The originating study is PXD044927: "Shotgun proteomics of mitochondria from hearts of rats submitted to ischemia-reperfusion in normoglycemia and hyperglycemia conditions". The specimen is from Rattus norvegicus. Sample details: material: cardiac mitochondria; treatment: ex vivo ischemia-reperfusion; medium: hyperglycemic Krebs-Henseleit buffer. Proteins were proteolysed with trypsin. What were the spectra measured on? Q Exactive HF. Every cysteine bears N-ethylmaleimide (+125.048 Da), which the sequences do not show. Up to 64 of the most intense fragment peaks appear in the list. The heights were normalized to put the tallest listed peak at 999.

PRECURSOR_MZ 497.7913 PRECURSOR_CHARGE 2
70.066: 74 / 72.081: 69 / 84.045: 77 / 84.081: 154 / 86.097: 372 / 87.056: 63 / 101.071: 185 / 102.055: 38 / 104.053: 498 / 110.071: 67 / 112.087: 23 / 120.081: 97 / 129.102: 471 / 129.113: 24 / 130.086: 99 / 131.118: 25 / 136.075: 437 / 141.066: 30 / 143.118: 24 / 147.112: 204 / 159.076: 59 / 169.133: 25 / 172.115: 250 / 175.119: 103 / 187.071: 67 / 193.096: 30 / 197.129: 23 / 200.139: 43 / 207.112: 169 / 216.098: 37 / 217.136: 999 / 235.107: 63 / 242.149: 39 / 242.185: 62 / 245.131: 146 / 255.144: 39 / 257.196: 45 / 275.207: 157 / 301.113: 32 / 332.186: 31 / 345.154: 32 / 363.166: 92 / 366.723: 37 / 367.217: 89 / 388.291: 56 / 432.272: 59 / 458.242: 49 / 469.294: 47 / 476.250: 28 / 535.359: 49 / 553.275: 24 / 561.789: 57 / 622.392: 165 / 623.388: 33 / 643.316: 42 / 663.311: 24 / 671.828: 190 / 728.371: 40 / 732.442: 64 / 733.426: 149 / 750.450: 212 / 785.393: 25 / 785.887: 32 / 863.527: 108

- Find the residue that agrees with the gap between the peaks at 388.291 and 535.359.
  Delta = 147.068; match: phenylalanine (F) (residue mass 147.068).

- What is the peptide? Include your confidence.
  - MLQSFIKK: 99%

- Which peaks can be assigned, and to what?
  immonium Q-17 84.045; immonium K-17 84.081; immonium L/I 86.097; immonium Q 101.071; immonium M 104.053; immonium F 120.081; y(1)-18 129.102; y(1)-17 130.086; y(1) 147.112; int. SF-28 207.112; int. QS 216.098; a(2) 217.136; int. SF 235.107; int. LQ 242.149; int. IK 242.185; b(2) 245.131; y(2)-18 257.196; y(2) 275.207; int. QSF-18 345.154; int. QSF 363.166; y(6)-18(2+) 366.723; y(6)-17(2+) 367.217; y(3) 388.291; y(7)(2+) 432.272; int. LQSF 476.250; y(4) 535.359; y(5) 622.392; y(6)-18 732.442; y(6)-17 733.426; y(6) 750.450; y(7) 863.527

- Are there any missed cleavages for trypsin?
  Missed cleavages: 1; C-terminal to K7.

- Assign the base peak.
  The signal at m/z 217.136 is annotated a(2): the first 2 residues (ML), charge 1+, minus CO.